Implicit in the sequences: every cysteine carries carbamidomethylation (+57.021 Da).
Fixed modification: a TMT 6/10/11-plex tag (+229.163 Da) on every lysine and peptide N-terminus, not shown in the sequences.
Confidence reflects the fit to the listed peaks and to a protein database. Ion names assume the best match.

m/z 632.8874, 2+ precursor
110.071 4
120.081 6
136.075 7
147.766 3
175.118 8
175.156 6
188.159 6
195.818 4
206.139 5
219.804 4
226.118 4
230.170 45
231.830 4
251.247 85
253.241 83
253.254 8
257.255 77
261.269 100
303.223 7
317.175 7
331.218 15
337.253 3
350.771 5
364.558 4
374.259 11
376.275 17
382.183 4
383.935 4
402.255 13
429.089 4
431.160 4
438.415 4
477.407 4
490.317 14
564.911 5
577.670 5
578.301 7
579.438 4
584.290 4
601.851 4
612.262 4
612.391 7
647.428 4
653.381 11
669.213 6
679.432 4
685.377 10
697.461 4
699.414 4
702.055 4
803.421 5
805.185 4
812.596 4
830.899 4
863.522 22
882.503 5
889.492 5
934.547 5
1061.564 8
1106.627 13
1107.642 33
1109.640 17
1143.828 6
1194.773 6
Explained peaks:
y1 +K: 376.275
y2 +N: 490.317
y3 +Y: 653.381
y5 +PL: 863.522
y6 +A: 934.547
b1 +T: 331.218
b2 +A: 402.255
b4 +PL: 612.391
b6 +YN: 889.492
a1: 303.223
a2: 374.259
imm(Y): 136.075
cleaved tag: 230.170
Sequence: TAPLYNK
Confidence: fairly high
Could also be: none
PTMs: only the fixed ones
Formula: C53[13C]8H99N11[15N]2O15
Monoisotopic mass: 1263.7593 Da
Precursor mass error: +0.8 ppm
Intensity explained: 22%
Species: Mytilus galloprovincialis
Residues the ladder does not order: P3-L4

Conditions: The biological source of the sample is Mytilus galloprovincialis. Mediterranean mussels were exposed for 7 and 28 days to seawater (control), an acetone solvent control, or 10 µg/L of the flame retardant TDCPP, and their gill proteomes were compared. Gill protein pools from the six treatments were labelled with TMT 6-plex, with one pool per treatment in each of three multiplexed experiments. Each experiment was split into eight high-pH reversed-phase fractions. Digestion enzyme: trypsin. Instrument for these spectra: LTQ Orbitrap Elite.